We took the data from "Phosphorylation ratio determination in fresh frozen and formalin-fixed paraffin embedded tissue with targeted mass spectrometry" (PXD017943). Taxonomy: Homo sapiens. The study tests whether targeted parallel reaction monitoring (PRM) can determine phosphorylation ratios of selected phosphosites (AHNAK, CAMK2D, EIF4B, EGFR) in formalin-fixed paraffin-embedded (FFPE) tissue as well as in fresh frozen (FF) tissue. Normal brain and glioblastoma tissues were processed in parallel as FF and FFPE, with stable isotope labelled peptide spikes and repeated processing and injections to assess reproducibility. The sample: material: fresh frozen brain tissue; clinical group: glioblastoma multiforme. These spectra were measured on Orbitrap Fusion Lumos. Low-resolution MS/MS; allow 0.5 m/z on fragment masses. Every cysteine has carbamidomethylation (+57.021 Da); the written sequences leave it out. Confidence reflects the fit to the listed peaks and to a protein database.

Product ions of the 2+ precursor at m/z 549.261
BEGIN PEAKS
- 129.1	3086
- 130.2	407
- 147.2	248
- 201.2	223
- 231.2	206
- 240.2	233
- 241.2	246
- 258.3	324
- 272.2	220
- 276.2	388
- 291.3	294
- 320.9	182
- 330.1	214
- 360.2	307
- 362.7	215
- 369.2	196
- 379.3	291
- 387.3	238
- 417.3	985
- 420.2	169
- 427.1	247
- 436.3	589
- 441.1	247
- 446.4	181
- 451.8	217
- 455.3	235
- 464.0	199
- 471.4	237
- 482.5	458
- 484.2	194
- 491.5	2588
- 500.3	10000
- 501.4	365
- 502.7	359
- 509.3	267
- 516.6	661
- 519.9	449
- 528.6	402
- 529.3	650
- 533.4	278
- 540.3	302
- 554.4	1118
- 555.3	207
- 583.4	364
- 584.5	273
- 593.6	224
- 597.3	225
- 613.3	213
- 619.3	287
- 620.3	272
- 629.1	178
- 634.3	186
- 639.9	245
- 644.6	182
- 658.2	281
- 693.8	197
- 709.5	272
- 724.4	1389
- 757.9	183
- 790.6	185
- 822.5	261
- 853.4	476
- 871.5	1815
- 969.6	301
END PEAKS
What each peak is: 147.2: y1 | 276.2: y2 | 201.2: b2 | 330.1: b3 | 822.5: b7 | 129.1: y1-H2O | 583.4: y5-H2O | 724.4: b7-H3PO4 | 853.4: b8-H3PO4 | 500.3: precursor-H3PO4^2
Proposed peptide: EAES[Phospho]LVLEK [low, 60%]; KDNLT[Phospho]AVEK [very low, 10%]
Observed mass: 1096.507 Da